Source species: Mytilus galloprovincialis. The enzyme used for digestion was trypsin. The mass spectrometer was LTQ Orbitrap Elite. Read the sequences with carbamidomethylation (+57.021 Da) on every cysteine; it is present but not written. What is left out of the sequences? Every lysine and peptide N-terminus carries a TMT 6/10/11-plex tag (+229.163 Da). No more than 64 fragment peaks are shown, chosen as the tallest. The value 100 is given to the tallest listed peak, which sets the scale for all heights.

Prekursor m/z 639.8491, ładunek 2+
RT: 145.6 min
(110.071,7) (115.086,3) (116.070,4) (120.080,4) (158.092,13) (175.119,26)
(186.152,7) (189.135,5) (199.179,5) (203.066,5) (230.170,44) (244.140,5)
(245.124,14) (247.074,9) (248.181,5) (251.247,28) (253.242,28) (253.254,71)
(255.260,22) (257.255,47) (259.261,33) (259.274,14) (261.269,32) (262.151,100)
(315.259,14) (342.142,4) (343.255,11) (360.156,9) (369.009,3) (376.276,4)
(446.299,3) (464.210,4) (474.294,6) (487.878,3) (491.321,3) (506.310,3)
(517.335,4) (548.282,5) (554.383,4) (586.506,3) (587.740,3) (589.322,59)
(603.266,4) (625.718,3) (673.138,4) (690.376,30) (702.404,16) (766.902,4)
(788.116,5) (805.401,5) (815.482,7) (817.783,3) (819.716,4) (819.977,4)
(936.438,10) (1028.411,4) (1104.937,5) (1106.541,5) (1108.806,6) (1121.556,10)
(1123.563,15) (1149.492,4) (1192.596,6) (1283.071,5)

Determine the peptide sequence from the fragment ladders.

The precursor has m/z 639.8491 and charge 2+, which gives a neutral mass of 1277.684 Da.

Series: y; read from: C-terminus; start: water plus a proton (19.018):
y1 175.119: +156.101 = R
y2 262.151: +87.032 = S
y4 464.210: +202.059 = a mass that would fit A + M, or D + S
y6 690.376: +226.166 = possibly L/I + L/I
y7 805.401: +115.025 = D
y8 936.438: +131.037 = M
Mass difference, last y ion to MH+: 342.25 = L/I with the terminal +229.16

The b-ion series, read from the N-terminus, with a start of 1.007 (one proton):
b1 343.255: +342.248 = L/I with the terminal +229.16
b2 474.294: +131.039 = M
b3 589.322: +115.028 = D
b4 702.404: +113.082 = L/I
b5 815.482: +113.078 = L/I

Reading, N- to C-terminus: LMDLL[202.059]SR (unresolved stretches are given as masses). Leu and Ile weigh the same, so both are written L.

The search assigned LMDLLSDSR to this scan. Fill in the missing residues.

The gap of 202.059 is SD, calculated 202.059.
Whole peptide: calculated 1277.685 Da, measured 1277.684.

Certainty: near certain, 99%
Fragment assignments:
- y1-NH3, 158.092
- y1, 175.119
- intact tag, 230.170
- y2-H2O, 244.140
- y2-NH3, 245.124
- y2, 262.151
- a1, 315.259
- b1, 343.255
- internal MDL, 360.156
- a2, 446.299
- y4, 464.210
- b2, 474.294
- b3, 589.322
- y6, 690.376
- b4, 702.404
- y7, 805.401
- b5, 815.482
- y8, 936.438